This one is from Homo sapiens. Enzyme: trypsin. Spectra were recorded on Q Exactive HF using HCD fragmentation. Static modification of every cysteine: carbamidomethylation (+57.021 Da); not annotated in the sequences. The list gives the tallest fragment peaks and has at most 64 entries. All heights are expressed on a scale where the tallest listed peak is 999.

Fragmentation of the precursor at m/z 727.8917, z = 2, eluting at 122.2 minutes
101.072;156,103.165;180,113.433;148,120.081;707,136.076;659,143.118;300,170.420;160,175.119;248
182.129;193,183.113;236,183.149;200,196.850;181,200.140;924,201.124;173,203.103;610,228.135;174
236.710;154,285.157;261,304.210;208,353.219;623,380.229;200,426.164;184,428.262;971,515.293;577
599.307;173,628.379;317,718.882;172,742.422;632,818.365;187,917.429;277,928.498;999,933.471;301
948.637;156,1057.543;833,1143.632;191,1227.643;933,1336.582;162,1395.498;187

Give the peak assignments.
- y1+ +R, 175.119
- y4+ +PVG, 428.262
- y5+ +S, 515.293
- y6+ +L, 628.379
- y7+ +N, 742.422
- y8+ +W, 928.498
- y9+ +E, 1057.543
- y11+ +GI, 1227.643
- b2+ +QV, 228.135
- b3+ +G, 285.157
- b4-H2O+, 380.229
- a1+, 101.072
- a2+, 200.140
- p-H2O++, 718.882
- int LS-H2O, 183.113
- int LS, 201.124

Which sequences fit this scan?
QVGIEWNLSPVGR (confident, 99%)